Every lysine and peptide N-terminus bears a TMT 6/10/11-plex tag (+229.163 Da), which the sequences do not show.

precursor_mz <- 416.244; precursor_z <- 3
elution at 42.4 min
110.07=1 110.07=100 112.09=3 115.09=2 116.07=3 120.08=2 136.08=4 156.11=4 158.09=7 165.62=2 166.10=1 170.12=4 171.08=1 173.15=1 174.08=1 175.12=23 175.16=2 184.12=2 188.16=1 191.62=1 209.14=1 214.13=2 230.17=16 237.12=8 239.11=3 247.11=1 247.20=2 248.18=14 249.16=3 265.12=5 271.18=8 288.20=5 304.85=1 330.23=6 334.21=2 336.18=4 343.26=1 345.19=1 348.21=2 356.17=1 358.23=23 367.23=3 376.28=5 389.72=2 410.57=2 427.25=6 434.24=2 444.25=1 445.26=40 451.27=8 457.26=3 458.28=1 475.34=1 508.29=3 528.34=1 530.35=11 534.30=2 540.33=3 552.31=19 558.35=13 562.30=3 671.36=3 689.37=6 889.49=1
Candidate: QSLHTYLR
Estimated confidence: secure, 99%
Competing matches: none
Intensity explained: 81%; Taxon: Homo sapiens; Order taken from the database: none
Fragment matches:
110.07=1[unknown] 110.07=100[immonium H] 112.09=3[immonium R-NH3] 115.09=2[unknown] 116.07=3[unknown] 120.08=2[unknown] 136.08=4[immonium Y] 156.11=4[unknown] 158.09=7[y1-NH3+] 165.62=2[unknown] 166.10=1[unknown] 170.12=4[unknown] 171.08=1[unknown] 173.15=1[unknown] 174.08=1[unknown] 175.12=23[y1+] 175.16=2[unknown] 184.12=2[unknown] 188.16=1[unknown] 191.62=1[unknown] 209.14=1[unknown] 214.13=2[unknown] 230.17=16[whole tag] 237.12=8[int TY-CO] 239.11=3[int HT] 247.11=1[int TY-H2O] 247.20=2[unknown] 248.18=14[unknown] 249.16=3[unknown] 265.12=5[int TY] 271.18=8[y2-NH3+] 288.20=5[y2+] 304.85=1[unknown] 330.23=6[a1+] 334.21=2[unknown] 336.18=4[y5-H2O++] 343.26=1[unknown] 345.19=1[y5++] 348.21=2[b4++] 356.17=1[unknown] 358.23=23[b1+] 367.23=3[unknown] 376.28=5[unknown] 389.72=2[b5-H2O++] 410.57=2[unknown] 427.25=6[b2-H2O+] 434.24=2[y3-NH3+] 444.25=1[unknown] 445.26=40[b2+] 451.27=8[y3+] 457.26=3[unknown] 458.28=1[unknown] 475.34=1[unknown] 508.29=3[unknown] 528.34=1[unknown] 530.35=11[a3+] 534.30=2[y4-H2O+] 540.33=3[b3-H2O+] 552.31=19[y4+] 558.35=13[b3+] 562.30=3[unknown] 671.36=3[y5-H2O+] 689.37=6[y5+] 889.49=1[y7+]

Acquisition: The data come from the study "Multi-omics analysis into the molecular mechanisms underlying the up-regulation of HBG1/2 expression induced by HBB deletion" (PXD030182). Source species: Homo sapiens. Conditions of this sample: strain: HUDEP2; material: cells; mixed conditions: wild type and HBB knockout. The peptides result from digestion with trypsin. The instrument in this experiment was LTQ Orbitrap; ions were fragmented by HCD.